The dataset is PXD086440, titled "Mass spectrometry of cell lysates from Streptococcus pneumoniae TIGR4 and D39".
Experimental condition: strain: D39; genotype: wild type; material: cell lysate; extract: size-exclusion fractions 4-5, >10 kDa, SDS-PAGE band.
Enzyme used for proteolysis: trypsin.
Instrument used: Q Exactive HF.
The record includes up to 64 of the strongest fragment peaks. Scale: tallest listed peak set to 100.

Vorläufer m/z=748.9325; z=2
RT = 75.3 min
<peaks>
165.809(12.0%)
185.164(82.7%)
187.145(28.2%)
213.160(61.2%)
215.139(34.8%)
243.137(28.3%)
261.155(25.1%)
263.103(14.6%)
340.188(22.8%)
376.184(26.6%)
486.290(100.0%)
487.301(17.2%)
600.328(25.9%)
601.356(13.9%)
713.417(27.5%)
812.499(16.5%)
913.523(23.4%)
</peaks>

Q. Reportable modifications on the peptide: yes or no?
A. Negative.

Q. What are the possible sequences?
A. {"LVLEETVLNPLEK": "near certain, 99%"}

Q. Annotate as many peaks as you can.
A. 486.290 [y4], 185.164 [a2], 213.160 [b2], 713.417 [y6], 600.328 [y5], 913.523 [y8], 340.188 [int(PLE)], 812.499 [y7]

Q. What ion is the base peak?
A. The annotation at m/z 486.290 is y4, which stands for the last 4 residues (PLEK), charge 1+.

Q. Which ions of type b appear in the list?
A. b2.

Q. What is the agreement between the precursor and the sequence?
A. The mass error is +0.5 ppm, as the calculated m/z is 748.9322.

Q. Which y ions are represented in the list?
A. y4, y5, y6, y7 and y8.